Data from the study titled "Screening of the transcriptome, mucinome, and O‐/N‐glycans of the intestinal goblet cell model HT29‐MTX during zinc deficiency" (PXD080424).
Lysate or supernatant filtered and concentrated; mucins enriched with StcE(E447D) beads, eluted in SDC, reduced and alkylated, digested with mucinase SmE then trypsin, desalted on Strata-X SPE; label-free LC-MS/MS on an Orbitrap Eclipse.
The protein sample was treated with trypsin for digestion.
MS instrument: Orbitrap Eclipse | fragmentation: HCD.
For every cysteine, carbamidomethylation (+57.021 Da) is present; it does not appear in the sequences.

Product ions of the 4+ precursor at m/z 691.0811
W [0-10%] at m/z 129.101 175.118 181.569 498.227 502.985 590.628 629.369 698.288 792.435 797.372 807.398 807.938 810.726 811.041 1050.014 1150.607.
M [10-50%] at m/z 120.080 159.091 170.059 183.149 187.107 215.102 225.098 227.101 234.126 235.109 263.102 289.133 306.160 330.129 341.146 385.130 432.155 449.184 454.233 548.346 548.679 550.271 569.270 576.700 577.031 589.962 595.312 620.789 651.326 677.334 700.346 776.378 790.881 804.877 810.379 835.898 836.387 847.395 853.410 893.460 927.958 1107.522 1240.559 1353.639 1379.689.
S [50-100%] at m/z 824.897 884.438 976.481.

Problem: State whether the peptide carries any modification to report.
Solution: No modification to report.

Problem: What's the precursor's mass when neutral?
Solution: 2760.295 Da, i.e. (m/z − 1.00728) × 4.

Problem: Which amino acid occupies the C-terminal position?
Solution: Arginine (R).

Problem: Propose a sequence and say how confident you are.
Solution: WFDVDFPSPGPHGGDKETYNNIIR (confident)

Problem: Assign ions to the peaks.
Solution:
y18^2 976.481
y16^2 884.438
imm W 159.091
a2 306.160
y18^3 651.326
y19^3 700.346
int(DVD) 330.129
imm F 120.080
y16^3 589.962
y17^2 927.958
b3 449.184
y20^2 1107.522
y12 1379.689
y5 629.369
y9 1150.607
y19^2 1050.014
y6 792.435
y14^2 807.398
y1 175.118

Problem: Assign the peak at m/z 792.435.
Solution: The peak at m/z 792.435 belongs to y6, i.e. the last 6 residues (YNNIIR), charge 1+.

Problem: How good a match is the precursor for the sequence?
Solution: The theoretical value, m/z 691.0806, yields a relative error of +0.7 ppm.

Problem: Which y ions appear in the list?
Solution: y1, y5, y6, y9, y12, y14, y16, y17, y18, y19 and y20.

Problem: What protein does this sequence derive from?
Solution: Mucin-5AC (MUC5AC, P98088), residues 1752 to 1775.